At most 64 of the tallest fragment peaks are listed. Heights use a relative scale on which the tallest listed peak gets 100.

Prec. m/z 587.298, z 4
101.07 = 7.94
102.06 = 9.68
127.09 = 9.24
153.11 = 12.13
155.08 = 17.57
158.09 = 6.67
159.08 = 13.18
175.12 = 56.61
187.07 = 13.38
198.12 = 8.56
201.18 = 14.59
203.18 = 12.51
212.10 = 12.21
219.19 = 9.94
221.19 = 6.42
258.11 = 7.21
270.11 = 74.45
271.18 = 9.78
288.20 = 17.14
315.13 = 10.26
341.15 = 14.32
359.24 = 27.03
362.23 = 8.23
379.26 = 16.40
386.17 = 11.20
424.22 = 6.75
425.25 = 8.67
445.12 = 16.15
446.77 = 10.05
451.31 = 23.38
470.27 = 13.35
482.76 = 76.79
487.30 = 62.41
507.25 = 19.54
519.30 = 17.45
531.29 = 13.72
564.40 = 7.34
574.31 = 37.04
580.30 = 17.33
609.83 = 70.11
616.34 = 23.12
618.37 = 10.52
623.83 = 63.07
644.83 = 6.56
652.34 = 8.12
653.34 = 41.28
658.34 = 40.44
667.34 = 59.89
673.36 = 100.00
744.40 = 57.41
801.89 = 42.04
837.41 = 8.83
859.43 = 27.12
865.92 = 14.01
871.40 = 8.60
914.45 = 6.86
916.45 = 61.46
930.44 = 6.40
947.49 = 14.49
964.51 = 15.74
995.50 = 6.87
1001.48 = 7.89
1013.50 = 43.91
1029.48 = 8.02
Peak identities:
- 101.07: immonium Q
- 102.06: immonium E
- 127.09: internal PG-28
- 155.08: internal PG
- 158.09: y1-17
- 159.08: internal AS
- 175.12: y1
- 187.07: internal DA
- 212.10: internal PN
- 258.11: internal EQ
- 270.11: internal PGD
- 271.18: y2-17
- 288.20: y2
- 315.13: internal GEQ
- 341.15: internal PGDA
- 359.24: y3
- 362.23: b1
- 386.17: internal AGEQ
- 425.25: b4^2
- 470.27: y4-17
- 482.76: b5^2
- 487.30: y4
- 507.25: y10^2
- 531.29: b6^2
- 580.30: b2
- 616.34: y5
- 623.83: b8^2
- 658.34: b9-18^2
- 667.34: b9^2
- 673.36: y6
- 744.40: y7
- 801.89: b12^2
- 837.41: b13^2
- 859.43: y8
- 865.92: b14^2
- 916.45: y9
- 930.44: b15^2
- 947.49: b5-17
- 964.51: b5
- 995.50: y10-18
- 1013.50: y10
Peptide matches: {"[iTRAQ8plex]-GW[Dioxidation]LRDPNASPGDAGEQAIR": 0.90}
Theoretical neutral mass: 2345.1667 Da; Intensity explained: 75%; Bonds covered: 16 of 18; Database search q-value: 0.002; Protein match: Vinculin (Vcl, P85972); Position in protein: 282-300; Observed mass: 2345.163 Da; Order not shown by the fragments: L3-R4, N7-A8

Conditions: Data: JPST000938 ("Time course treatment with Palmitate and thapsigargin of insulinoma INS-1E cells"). Sample from Rattus rattus. Sample conditions: material: INS-1E insulinoma cells; strain: INS-1E. Digested with trypsin. The instrument was LTQ Orbitrap Velos, and the fragmentation method was HCD.